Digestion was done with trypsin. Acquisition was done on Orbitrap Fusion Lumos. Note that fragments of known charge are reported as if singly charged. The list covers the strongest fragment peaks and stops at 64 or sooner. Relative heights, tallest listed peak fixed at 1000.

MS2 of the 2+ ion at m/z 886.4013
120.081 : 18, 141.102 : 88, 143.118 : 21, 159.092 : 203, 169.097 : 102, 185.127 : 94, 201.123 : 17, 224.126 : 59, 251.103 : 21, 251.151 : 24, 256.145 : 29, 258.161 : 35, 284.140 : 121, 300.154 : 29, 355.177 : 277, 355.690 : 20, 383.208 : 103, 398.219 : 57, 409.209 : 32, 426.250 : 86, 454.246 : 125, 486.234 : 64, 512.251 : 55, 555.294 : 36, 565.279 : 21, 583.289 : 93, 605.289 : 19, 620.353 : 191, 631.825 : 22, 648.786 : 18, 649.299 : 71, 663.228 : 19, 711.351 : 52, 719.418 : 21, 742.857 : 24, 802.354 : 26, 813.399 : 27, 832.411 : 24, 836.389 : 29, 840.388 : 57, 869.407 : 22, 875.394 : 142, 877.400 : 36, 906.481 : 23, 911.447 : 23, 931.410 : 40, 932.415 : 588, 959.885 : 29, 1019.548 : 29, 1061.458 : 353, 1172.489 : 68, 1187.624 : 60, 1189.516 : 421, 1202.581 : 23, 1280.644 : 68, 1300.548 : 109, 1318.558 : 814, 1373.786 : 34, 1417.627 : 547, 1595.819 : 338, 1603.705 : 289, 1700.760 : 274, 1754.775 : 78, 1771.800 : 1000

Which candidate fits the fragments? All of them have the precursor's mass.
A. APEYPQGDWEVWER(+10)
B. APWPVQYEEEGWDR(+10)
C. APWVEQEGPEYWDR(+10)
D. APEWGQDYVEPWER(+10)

Candidate C, APWVEQEGPEYWDR(+10). Per candidate, the matched b and y ions number 5 for A, 9 for B, 19 for C and 5 for D.

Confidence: secure, 99%
Assignments: 1771.800 is precursor | 1318.558 is y10 | 932.415 is y7 | 1417.627 is y11 | 1189.516 is y9 | 1061.458 is y8 | 1603.705 is y12 | 355.177 is b3 | 1700.760 is y13 | 159.092 is Imm-W | 875.394 is y6 | 454.246 is b4 | 284.140 is PW internal | 1300.548 is y10-H2O | 383.208 is PWV internal | 169.097 is b2 | 185.127 is y1 | 583.289 is b5 | 141.102 is a2 | 426.250 is a4 | 649.299 is y4 | 1172.489 is y9-NH3 | 486.234 is y3 | 840.388 is b7 | 512.251 is PWVE internal | 711.351 is b6 | 877.400 is precursor-H2O++ | 555.294 is a5 | 300.154 is y2 | 256.145 is PW-CO internal | 802.354 is y12++ | 565.279 is b5-H2O